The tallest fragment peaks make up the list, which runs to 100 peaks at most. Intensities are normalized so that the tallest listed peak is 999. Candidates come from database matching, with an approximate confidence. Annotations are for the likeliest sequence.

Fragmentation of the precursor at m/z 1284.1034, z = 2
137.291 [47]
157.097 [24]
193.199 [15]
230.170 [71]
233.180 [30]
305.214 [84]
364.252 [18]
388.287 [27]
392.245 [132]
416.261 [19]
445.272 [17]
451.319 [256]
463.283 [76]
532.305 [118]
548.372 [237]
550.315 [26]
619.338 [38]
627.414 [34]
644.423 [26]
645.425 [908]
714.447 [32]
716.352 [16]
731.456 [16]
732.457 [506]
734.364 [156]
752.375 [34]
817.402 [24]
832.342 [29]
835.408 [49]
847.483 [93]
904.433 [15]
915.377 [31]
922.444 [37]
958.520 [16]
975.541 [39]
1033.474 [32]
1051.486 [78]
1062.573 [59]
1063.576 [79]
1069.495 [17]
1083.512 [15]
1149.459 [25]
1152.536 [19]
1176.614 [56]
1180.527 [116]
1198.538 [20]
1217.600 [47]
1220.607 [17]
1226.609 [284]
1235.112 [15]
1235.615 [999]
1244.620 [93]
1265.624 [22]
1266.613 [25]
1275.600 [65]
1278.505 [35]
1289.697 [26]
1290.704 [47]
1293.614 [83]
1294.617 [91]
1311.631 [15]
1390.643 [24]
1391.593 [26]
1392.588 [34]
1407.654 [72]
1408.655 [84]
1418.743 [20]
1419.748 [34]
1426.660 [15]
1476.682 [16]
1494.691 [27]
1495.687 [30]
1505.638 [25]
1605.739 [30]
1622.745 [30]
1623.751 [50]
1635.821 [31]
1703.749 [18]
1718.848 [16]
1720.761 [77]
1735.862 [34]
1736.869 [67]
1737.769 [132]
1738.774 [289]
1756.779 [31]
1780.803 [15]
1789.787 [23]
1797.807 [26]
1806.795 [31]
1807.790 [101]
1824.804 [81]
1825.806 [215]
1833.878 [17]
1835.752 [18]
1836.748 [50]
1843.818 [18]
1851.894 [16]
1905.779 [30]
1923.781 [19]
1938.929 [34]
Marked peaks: y1 (451.319), y2 (548.372), y3 (645.425), y4 (732.457), y5 (847.483), y6 (975.541), y7 (1062.573), y8 (1176.614), y9 (1289.697), y10 (1418.743), y13 (1735.862), b1 (392.245), b2 (463.283), b3 (550.315), b5 (832.342), b8 (1149.459), b9 (1278.505), b10 (1391.593), b11 (1505.638), b14 (1835.752), y3-H2O (627.414), y4-H2O (714.447), y6-NH3 (958.520), y13-NH3 (1718.848), y14-NH3 (1833.878), b2-H2O (445.272), b3-H2O (532.305), b4-H3PO4 (619.338), b5-H3PO4 (734.364), b6-H3PO4 (835.408), b6-H2O (915.377), b7-H3PO4 (922.444), b8-H3PO4 (1051.486), b9-H3PO4 (1180.527), b10-H3PO4 (1293.614), b11-H3PO4 (1407.654), b12-H3PO4 (1494.691), b13-H3PO4 (1622.745), b14-H3PO4 (1737.769), b15-H3PO4 (1824.804), a1 (364.252), p-H3PO4++ (1235.112), p-NH3++ (1275.600), whole tag (305.214), b10-H3PO4 iso1 (1294.617), b10 iso1 (1392.588), b11-H3PO4 iso1 (1408.655), y10 iso1 (1419.748), b12-H3PO4 iso1 (1495.687), b13-H3PO4 iso1 (1623.751), y13 iso1 (1736.869)
First choice: [TMTpro]-SASS[Phospho]DTSEELNSQDSPPK[TMTpro] [good, 85%]; else [TMTpro]-SAS[Phospho]SDTSEELNSQDSPPK[TMTpro] [speculative, 10%]
The fragments leave the site open.
Elemental formula: C90[13C]14H170N23[15N]4O45P; Monoisotopic mass: 2566.1933 Da; Mass error: -0.4 ppm; Backbone bonds with an ion: 14 of 17; Protein's organism: Homo sapiens; Neutral mass: 2566.192 Da

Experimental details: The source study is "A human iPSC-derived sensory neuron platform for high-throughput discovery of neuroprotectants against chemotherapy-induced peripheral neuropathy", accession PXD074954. The analysed material came from Homo sapiens. The study builds a human iPSC-derived sensory neuron model of paclitaxel-induced axon degeneration and screens kinase inhibitors for neuroprotection, identifying STE20 kinases (MAP4K4, MINK1, TNIK) as targets. This dataset holds the 24 high-pH reversed-phase fractions of one TMTpro 18plex phosphoproteome multiplex, in which the compared conditions are mixed within each run. The sample: run type: fraction series; extract: Fe-NTA phosphopeptide enrichment; fraction: 7. Enzyme: trypsin. MS/MS on Orbitrap Ascend, fragmentation by HCD.